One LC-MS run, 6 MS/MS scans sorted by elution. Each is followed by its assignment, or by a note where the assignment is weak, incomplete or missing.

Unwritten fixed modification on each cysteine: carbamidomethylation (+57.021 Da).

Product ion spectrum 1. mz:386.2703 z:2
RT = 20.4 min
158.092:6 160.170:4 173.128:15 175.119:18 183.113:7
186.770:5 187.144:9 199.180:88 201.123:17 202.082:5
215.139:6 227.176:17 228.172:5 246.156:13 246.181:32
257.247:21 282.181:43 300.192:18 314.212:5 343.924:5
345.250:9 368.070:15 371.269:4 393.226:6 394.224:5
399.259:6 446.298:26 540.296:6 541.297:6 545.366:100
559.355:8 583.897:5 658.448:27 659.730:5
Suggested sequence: LIVTVVK
Confidence: 0.90
Other candidates: none close
Chemical formula: C37H70N8O9 | Calculated mass: 770.5266 Da | Explained intensity: 74% | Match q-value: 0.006
What each peak is: 545.37 = y5, 199.18 = a2, 282.18 = internal VTV-H2O, 246.18 = y2, 658.45 = y6, 446.30 = y4, 300.19 = internal VTV, 201.12 = internal VT, 227.18 = b2, 173.13 = internal VT-CO, 345.25 = y3, 183.11 = internal VT-H2O, 399.26 = internal VTVV, 215.14 = y4-NH3++, 228.17 = y2-H2O

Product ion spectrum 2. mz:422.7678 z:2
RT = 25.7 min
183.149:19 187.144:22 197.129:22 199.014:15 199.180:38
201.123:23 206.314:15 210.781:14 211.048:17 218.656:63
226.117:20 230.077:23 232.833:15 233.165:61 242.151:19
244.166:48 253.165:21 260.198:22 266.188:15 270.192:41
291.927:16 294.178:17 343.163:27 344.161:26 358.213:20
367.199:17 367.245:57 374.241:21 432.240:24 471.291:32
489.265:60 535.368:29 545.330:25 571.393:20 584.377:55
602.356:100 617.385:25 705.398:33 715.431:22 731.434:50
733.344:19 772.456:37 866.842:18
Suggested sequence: IFIINPK
Confidence: 0.85
Other candidates: none close
Chemical formula: C42H69N9O9 | Calculated mass: 843.5218 Da | Explained intensity: 22% | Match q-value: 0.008
What each peak is: 233.17 = a2, 584.38 = y5, 731.43 = y6, 244.17 = y2, 471.29 = y4, 374.24 = b3, 358.21 = y3

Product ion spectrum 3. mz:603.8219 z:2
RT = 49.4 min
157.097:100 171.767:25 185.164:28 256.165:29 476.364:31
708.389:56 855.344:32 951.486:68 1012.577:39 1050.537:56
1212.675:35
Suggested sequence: VGVSLSGVMETK
Confidence: 0.45
Other candidates: none close
What each peak is: 157.10 = b2, 951.49 = y9, 1050.54 = y10, 256.17 = b3

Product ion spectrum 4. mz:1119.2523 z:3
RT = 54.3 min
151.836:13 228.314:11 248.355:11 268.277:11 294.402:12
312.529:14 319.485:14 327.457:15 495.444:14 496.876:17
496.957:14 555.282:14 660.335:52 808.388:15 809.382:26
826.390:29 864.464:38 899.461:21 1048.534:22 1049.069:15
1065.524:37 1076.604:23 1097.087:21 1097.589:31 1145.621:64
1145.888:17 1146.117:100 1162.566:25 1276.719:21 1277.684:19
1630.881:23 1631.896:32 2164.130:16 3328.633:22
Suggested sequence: unassigned

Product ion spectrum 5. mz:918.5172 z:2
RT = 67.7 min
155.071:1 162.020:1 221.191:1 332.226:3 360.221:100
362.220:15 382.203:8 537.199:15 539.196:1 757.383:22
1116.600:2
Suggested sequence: unidentified

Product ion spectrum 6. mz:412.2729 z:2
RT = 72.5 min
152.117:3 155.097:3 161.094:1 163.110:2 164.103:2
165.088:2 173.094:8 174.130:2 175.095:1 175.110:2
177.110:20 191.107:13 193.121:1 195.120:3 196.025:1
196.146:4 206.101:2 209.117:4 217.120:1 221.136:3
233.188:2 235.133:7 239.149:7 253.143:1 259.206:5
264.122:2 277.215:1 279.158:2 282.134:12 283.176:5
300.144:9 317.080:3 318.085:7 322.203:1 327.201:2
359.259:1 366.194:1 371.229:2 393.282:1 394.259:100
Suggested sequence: none found

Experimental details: The sample was sourced from Nicotiana benthamiana. Agroinfiltrated leaves; biotin-labelled proteins enriched on streptavidin beads, or GFP-fusions immunoprecipitated with anti-GFP nanobody beads; on-bead or S-trap trypsin digestion; C18 nanoLC, Q Exactive Plus positive mode, top-10 DDA. Sample details: material: leaf; treatment: biotin labelling; extract: streptavidin enrichment of biotinylated proteins. The protease here was trypsin. Fragmentation used: HCD.